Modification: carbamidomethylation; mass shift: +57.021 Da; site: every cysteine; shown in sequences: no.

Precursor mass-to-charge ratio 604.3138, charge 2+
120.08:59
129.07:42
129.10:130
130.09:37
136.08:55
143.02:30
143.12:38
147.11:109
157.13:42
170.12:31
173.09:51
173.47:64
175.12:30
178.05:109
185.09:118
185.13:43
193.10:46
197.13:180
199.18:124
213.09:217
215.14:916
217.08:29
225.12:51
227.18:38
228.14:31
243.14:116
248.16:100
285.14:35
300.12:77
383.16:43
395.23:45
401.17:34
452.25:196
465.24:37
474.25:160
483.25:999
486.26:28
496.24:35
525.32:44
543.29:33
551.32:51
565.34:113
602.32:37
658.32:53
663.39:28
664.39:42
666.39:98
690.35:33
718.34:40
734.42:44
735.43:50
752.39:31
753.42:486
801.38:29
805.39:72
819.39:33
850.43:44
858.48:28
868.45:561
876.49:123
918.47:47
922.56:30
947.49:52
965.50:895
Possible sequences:
#1 EIPDSTLGFTK 99%
Chemical formula: C54H86N12O19
Bonds covered: 9 of 10
Marked peaks:
120.08,immonium F
129.10,y1-H2O
130.09,y1-NH3
147.11,y1
185.09,internal PD-CO
213.09,internal PD
215.14,a2
225.12,b2-H2O
243.14,b2
248.16,y2
300.12,internal PDS
395.23,y3
401.17,internal PDST
452.25,y4
474.25,y9-H2O++
483.25,y9++
565.34,y5
666.39,y6
753.42,y7
850.43,y8-H2O
868.45,y8
947.49,y9-H2O
965.50,y9

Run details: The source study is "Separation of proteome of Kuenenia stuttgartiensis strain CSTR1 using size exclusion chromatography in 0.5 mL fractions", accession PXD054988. Derived from Candidatus Kuenenia stuttgartensis. Experimental condition: run type: fraction series; strain: CSTR1; material: cell extract; extract: size exclusion fraction F4 (0.5 mL); fraction: F4. Peptides were generated by digestion with trypsin. MS2 spectra: HCD, acquired on Orbitrap Fusion.